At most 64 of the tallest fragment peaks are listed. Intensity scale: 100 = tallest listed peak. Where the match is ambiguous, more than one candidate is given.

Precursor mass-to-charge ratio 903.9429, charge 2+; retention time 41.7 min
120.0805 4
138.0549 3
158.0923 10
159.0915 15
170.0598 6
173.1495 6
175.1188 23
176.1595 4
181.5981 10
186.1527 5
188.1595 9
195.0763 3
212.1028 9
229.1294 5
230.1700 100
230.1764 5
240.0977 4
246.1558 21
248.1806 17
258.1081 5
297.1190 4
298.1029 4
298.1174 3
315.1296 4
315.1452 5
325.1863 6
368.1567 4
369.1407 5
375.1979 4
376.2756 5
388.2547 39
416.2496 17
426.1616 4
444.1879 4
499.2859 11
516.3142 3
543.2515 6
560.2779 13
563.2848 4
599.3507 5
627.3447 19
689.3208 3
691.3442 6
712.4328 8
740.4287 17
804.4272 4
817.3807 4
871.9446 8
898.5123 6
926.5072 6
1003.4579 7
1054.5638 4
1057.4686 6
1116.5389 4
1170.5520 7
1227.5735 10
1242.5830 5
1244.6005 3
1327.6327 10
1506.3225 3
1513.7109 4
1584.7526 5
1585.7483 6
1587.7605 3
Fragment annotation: 230.1700 cleaved tag, 388.2547 a1+, 175.1188 y1+, 246.1558 y2+, 627.3447 b3-CH4SO+, 416.2496 b1+, 740.4287 b4-CH4SO+, 159.0915 immonium W, 560.2779 y5+, 499.2859 b2-CH4SO+, 1327.6327 y11-CH4SO+, 158.0923 y1-NH3+, 1227.5735 y10-NH3+, 871.9446 p-CH4SO++, 1003.4579 y8+, 926.5072 b5-CH4SO+, 691.3442 b3+, 543.2515 y5-NH3+, 229.1294 y2-NH3+, 258.1081 int. GEA, 1116.5389 y9+, 240.0977 int. GEA-H2O, 315.1296 int. EQG, 563.2848 b2+, 1054.5638 b6-CH4SO+, 817.3807 y7+, 804.4272 b4+, 375.1979 y3+, 444.1879 int. WQE, 297.1190 int. EQG-H2O, 689.3208 y6+, 1244.6005 y10+
What it could be:
* [+229.1629]-WM[+15.9949]QLWQEQGEAR (99%)
Modified residues: a TMT 6/10/11-plex tag on the N-terminus and oxidation on M2 | Calculated mass: 1805.8722 Da | Precursor mass error: -0.5 ppm | Intensity explained: 69% | From protein: NT-3 growth factor receptor (Ntrk3, Q03351) | Position in protein: 170-181 | Taxon: Rattus norvegicus | Order not fixed by the main ion series: Q8-G9

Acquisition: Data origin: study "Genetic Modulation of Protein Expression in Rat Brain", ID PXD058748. In terms of species, the sample is from Rattus norvegicus. The sample: material: whole brain. Protein cleavage by trypsin. Fragmentation by HCD; spectra measured on Orbitrap Fusion.